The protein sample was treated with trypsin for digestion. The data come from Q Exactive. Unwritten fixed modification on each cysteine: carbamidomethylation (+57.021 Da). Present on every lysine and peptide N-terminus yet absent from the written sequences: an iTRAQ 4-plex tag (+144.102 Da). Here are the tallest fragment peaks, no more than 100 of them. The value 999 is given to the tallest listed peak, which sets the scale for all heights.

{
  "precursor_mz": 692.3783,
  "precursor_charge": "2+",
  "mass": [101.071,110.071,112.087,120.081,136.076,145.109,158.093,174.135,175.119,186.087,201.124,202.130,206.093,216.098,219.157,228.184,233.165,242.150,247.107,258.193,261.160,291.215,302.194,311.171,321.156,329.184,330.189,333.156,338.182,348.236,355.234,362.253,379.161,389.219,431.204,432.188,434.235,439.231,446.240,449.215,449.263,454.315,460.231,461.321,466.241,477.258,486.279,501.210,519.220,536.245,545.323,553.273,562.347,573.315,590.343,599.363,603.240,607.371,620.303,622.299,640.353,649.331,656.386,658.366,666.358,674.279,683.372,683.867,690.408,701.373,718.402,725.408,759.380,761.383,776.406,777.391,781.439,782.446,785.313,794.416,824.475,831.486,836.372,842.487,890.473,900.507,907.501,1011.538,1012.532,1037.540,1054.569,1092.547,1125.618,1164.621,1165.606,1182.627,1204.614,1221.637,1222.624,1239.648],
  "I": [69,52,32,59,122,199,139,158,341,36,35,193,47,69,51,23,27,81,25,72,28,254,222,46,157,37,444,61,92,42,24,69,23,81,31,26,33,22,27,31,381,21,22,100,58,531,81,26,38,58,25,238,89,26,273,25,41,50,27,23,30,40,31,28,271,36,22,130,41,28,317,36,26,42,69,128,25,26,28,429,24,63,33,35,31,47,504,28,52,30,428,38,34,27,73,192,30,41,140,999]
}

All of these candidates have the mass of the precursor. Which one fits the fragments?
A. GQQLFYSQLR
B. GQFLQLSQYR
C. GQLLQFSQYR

GQFLQLSQYR, option B. Count the b and y ions that match: 7 for A, 15 for B and 9 for C.

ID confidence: 99%
Peak identities: 101.071 = immonium Q | 112.087 = immonium R-NH3 | 120.081 = immonium F | 136.076 = immonium Y | 145.109 = intact tag | 158.093 = y1-NH3 | 174.135 = a1 | 175.119 = y1 | 201.124 = internal LS | 202.130 = b1 | 216.098 = internal SQ | 233.165 = internal FL-CO | 242.150 = internal LQ | 261.160 = internal FL | 302.194 = a2 | 311.171 = internal QLS-H2O | 321.156 = y2-NH3 | 329.184 = internal QLS | 330.189 = b2 | 338.182 = y2 | 355.234 = internal LQL | 379.161 = internal SQY | 389.219 = internal QFL | 449.215 = y3-NH3 | 449.263 = a3 | 460.231 = b3-NH3 | 466.241 = y3 | 477.258 = b3 | 536.245 = y4-NH3 | 553.273 = y4 | 562.347 = a4 | 573.315 = b4-NH3 | 590.343 = b4 | 649.331 = y5-NH3 | 666.358 = y5 | 683.372 = precursor-H2O++ | 683.867 = precursor-NH3++ | 690.408 = a5 | 701.373 = b5-NH3 | 718.402 = b5 | 776.406 = y6-H2O | 777.391 = y6-NH3 | 794.416 = y6 | 831.486 = b6 | 890.473 = y7-NH3 | 900.507 = b7-H2O | 907.501 = y7 | 1037.540 = y8-NH3 | 1054.569 = y8 | 1164.621 = y9-H2O | 1165.606 = y9-NH3 | 1182.627 = y9